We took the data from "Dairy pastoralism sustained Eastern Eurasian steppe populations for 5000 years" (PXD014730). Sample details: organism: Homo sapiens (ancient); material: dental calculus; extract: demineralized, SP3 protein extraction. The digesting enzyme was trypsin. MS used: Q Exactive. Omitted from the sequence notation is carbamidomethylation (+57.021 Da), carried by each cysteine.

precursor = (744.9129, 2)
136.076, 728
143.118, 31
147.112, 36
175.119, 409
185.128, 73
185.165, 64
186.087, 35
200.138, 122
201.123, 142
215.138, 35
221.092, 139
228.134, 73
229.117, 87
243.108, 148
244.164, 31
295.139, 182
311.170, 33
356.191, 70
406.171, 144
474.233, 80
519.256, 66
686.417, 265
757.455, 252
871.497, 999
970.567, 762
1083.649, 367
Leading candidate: YGGQLVNAGEILVR
P(correct): 99%
Modified residues: none; Formula: C66H109N19O20; Monoisotopic mass: 1487.8096 Da; Backbone bonds with an ion: 7 of 13; Observed mass: 1487.811 Da
Fragment matches:
- y8, 871.497
- y9, 970.567
- Y immonium, 136.076
- y1, 175.119
- y10, 1083.649
- y6, 686.417
- y7, 757.455
- int(GGQ), 243.108
- b4, 406.171
- b2, 221.092
- int(GGQL), 356.191
- b5, 519.256
- int(GQ), 186.087